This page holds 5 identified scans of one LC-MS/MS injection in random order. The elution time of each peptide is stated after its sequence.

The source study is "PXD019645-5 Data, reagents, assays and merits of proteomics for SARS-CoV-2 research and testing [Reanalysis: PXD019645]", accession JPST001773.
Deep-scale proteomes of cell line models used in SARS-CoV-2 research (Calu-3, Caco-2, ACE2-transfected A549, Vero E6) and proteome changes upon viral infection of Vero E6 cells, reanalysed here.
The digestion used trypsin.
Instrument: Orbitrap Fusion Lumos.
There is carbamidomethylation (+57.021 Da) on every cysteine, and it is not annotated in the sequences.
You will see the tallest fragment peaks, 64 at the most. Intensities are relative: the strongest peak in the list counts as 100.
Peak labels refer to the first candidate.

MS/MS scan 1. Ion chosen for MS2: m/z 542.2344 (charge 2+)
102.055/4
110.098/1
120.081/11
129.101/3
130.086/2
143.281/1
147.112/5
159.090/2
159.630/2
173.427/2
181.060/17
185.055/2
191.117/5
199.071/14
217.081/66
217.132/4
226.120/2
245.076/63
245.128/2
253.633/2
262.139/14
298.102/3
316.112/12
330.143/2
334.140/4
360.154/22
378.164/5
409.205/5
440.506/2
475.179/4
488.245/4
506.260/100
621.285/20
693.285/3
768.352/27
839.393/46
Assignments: 147.11 y1, 262.14 y2, 409.21 y3, 506.26 y4, 253.63 y4++, 621.29 y5, 768.35 y6, 839.39 y7, 245.08 b2, 316.11 b3, 129.10 y1-H2O, 130.09 y1-NH3, 488.25 y4-H2O, 298.10 b3-H2O, 217.08 a2, 217.13 int PF-CO, 245.13 int PF, 334.14 int AFD, 360.15 int FDP, 475.18 int DPFD, 102.06 E immonium, 120.08 F immonium
Sequence: DEAFDPFDK - 0.99
Retention time: 11.8 min

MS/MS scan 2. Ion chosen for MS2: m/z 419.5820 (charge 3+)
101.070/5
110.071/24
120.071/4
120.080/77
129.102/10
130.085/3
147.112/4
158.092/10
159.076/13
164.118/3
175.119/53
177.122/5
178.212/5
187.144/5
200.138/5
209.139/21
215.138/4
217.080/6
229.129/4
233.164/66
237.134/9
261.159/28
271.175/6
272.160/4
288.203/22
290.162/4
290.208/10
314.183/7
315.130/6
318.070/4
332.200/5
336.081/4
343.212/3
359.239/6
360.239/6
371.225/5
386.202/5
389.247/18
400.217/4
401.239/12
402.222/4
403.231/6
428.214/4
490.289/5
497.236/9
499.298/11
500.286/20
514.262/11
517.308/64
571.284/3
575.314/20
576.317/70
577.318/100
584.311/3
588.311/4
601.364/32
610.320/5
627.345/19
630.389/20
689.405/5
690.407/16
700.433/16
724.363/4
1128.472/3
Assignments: 175.12 y1, 288.20 y2, 389.25 y3, 517.31 y4, 630.39 y5, 200.14 b2, 271.18 b3, 386.20 b4, 514.26 b5, 627.35 b6, 158.09 y1-NH3, 499.30 y4-H2O, 500.29 y4-NH3, 497.24 b5-NH3, 610.32 b6-NH3, 315.13 int ADQ, 428.21 int ADQL, 101.07 Q immonium
Sequence: AKADQLIQTLR - 0.99
Retention time: 7.8 min

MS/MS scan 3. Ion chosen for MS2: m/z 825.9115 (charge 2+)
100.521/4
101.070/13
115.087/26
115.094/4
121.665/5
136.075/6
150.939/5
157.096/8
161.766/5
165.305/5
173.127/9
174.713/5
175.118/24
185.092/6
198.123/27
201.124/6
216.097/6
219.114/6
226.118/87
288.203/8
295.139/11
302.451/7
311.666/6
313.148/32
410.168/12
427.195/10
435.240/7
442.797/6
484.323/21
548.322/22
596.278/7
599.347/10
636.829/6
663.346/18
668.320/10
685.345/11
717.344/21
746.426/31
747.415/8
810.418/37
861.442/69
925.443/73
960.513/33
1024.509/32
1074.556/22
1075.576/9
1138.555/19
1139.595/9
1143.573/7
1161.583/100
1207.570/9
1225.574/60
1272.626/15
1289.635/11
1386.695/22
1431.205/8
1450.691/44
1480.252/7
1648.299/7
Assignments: 175.12 y1, 288.20 y2, 435.24 y3, 548.32 y4, 663.35 y5, 810.42 y6, 925.44 y7, 1024.51 y8, 1138.56 y9, 1225.57 y10, 1450.69 y12, 201.12 b2, 484.32 y4-CH4SO, 599.35 y5-CH4SO, 861.44 y7-CH4SO, 960.51 y8-CH4SO, 1074.56 y9-CH4SO, 1161.58 y10-CH4SO, 1207.57 y10-H2O, 668.32 y11-H2O++, 1386.70 y12-CH4SO, 717.34 y12-NH3++, 173.13 a2, 295.14 int SPQ-H2O, 313.15 int SPQ, 427.20 int PQSN, 101.07 Q immonium
Sequence: ISPQSNVDFDLM(ox)LR - 0.99
Retention time: 12.3 min

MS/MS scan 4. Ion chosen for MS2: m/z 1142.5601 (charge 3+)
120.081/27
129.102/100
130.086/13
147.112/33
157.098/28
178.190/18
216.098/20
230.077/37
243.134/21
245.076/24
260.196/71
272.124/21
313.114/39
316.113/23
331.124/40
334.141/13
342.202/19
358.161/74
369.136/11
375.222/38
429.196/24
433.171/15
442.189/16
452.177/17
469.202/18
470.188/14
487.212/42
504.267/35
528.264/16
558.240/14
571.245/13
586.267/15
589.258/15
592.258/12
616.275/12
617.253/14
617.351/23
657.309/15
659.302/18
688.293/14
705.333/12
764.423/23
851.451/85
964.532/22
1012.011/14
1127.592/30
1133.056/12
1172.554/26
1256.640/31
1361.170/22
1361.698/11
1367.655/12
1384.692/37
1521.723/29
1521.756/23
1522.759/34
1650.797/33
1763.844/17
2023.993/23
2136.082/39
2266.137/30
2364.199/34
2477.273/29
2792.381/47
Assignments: 147.11 y1, 260.20 y2, 375.22 y3, 504.27 y4, 617.35 y5, 764.42 y6, 851.45 y7, 964.53 y8, 1127.59 y9, 1256.64 y10, 1384.69 y11, 1521.76 y12, 1650.80 y13, 1012.01 y17++, 2136.08 y18, 1133.06 y19++, 2364.20 y20, 2477.27 y21, 1361.17 y23++, 2792.38 y24, 157.10 b2, 272.12 b3, 487.21 b5, 130.09 y1-NH3, 1367.66 y11-NH3, 369.14 b4-NH3, 469.20 b5-H2O, 470.19 b5-NH3, 616.28 b6-H2O, 617.25 b6-NH3, 688.29 b7-NH3, 129.10 a2, 216.10 int NT, 230.08 int DN, 243.13 int EL, 245.08 int DE, 313.11 int DNT-H2O, 316.11 int ADE, 331.12 int DNT, 334.14 int FAD, 342.20 int ELV, 358.16 int DEL, 429.20 int ADEL, 120.08 F immonium, 1522.76 y12 iso1
Sequence: GVDNTFADELVELSTALEHQEYISFLEDLK - 0.99
Retention time: 16.6 min

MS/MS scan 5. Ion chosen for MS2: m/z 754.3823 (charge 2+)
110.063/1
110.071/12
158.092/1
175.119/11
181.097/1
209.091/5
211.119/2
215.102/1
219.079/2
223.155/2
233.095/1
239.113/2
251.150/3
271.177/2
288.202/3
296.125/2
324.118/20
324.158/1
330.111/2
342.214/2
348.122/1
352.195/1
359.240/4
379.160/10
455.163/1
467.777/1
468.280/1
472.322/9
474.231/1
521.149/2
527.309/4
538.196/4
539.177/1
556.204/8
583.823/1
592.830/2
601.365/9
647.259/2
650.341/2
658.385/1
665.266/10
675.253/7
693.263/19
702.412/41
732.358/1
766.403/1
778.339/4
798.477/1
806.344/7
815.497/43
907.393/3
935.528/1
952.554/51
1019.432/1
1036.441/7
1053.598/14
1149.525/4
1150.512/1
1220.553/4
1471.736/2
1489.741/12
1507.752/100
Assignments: 175.12 y1, 288.20 y2, 359.24 y3, 472.32 y4, 601.37 y5, 702.41 y6, 815.50 y7, 952.55 y8, 1053.60 y9, 527.31 y9++, 592.83 y10++, 650.34 y11++, 209.09 b2, 324.12 b3, 455.16 b4, 556.20 b5, 693.26 b6, 806.34 b7, 907.39 b8, 1036.44 b9, 1149.53 b10, 1220.55 b11, 158.09 y1-NH3, 271.18 y2-NH3, 342.21 y3-NH3, 798.48 y7-NH3, 935.53 y8-NH3, 467.78 y8-H2O++, 583.82 y10-H2O++, 538.20 b5-H2O, 539.18 b5-NH3, 675.25 b6-H2O, 181.10 a2, 296.13 a3, 665.27 a6, 1507.75 precursor, 211.12 int TH-CO, 223.16 int HL-CO, 233.10 int MT, 239.11 int TH, 251.15 int HL, 330.11 int DMT-H2O, 348.12 int DMT, 352.20 int THL, 110.07 H immonium, 468.28 y8-H2O++ iso1
Sequence: (pyro)-QPDMTHLTELALR - 0.99
Retention time: 14.6 min